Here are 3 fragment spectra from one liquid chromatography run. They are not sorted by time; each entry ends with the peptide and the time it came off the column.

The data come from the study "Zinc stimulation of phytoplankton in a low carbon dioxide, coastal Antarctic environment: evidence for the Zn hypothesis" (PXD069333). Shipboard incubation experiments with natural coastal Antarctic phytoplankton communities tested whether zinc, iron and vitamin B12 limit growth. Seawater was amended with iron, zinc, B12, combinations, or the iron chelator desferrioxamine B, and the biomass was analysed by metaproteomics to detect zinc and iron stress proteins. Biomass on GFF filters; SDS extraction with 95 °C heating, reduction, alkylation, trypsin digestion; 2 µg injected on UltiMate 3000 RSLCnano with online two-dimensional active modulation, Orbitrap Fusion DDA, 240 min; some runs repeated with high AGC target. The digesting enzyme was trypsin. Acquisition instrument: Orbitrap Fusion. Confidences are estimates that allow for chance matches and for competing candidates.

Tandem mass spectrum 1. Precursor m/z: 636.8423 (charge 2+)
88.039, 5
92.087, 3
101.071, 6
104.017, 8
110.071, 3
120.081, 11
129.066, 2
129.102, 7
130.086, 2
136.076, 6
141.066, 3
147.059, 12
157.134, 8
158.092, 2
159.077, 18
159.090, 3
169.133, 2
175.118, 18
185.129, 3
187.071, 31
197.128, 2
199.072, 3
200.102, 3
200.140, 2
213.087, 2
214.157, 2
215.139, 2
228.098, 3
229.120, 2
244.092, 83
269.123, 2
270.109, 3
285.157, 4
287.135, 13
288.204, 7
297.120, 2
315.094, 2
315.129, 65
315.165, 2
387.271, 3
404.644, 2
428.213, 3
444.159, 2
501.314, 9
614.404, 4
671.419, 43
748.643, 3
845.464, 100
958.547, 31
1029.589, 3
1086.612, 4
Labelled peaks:
175.12: y1 +R
288.20: y2 +L
387.27: y3 +V
501.31: y4 +N
671.42: y6 +GL
845.46: y7 +C[+71.0371]
958.55: y8 +I
1029.59: y9 +A
1086.61: y10 +G
187.07: b2 +DA
244.09: b3 +G
315.13: b4 +A
428.21: b5 +I
158.09: y1-NH3
297.12: b4-H2O
88.04: a1
159.08: a2
287.14: a4
101.07: int AG-CO
129.07: int AG
157.13: int AI-CO
185.13: int AI
200.10: int AGA
285.16: int GLN
Peptide: DAGAIC[+71.0371]GLNVLR
Certainty: 90%
Recorded at 125.7 min

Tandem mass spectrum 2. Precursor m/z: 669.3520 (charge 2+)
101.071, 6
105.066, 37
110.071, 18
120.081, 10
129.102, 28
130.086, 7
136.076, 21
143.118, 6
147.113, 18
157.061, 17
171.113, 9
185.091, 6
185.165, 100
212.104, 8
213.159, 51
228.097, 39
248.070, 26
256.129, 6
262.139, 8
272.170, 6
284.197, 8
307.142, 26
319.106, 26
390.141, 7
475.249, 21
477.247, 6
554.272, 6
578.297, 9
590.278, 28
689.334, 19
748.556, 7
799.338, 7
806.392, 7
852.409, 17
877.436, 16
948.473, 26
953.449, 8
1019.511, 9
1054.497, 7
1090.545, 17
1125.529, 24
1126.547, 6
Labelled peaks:
147.11: y1 +K
262.14: y2 +D
475.25: y4 +NV
590.28: y5 +N[+0.9840]
852.41: y7 +YV
953.45: y8 +T
1054.50: y9 +T
1125.53: y10 +A
213.16: b2 +LV
284.20: b3 +A
129.10: y1-H2O
130.09: y1-NH3
554.27: y10-H2O(2+)
185.17: a2
143.12: int VA-CO
171.11: int VA
136.08: Y immonium
Peptide: LVATTYVN[+0.9840]NVDK
Certainty: 95%
Recorded at 67.3 min

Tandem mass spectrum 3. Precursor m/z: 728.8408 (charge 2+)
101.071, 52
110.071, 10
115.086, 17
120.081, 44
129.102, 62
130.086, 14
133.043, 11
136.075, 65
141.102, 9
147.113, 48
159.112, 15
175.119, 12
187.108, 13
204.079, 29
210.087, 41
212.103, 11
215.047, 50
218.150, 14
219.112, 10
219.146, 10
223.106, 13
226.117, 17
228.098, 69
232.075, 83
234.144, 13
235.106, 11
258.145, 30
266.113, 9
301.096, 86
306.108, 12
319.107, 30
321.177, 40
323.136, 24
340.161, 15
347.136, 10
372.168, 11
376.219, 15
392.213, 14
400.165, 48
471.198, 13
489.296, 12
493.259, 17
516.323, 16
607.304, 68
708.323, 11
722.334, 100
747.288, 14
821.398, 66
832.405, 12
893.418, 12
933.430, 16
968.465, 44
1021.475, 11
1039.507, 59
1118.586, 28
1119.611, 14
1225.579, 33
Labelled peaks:
147.11: y1 +K
234.14: y2 +S
321.18: y3 +S
392.21: y4 +A
493.26: y5 +T
607.30: y6 +N
722.33: y7 +N[+0.9840]
821.40: y8 +V
968.47: y9 +F
1039.51: y10 +A
232.08: b2 +AC[+57.0215]
319.11: b3 +S
129.10: y1-H2O
130.09: y1-NH3
301.10: b3-H2O
400.17: b4-H2O
471.20: b5-H2O
204.08: a2
159.11: int SV-CO
187.11: int SV
219.11: int AF
258.15: int SVA
347.14: int C[+57.0215]SV
120.08: F immonium
133.04: C(cam) immonium
Peptide: AC[+57.0215]SVAFVN[+0.9840]NTASSK
Certainty: 95%
Recorded at 60.8 min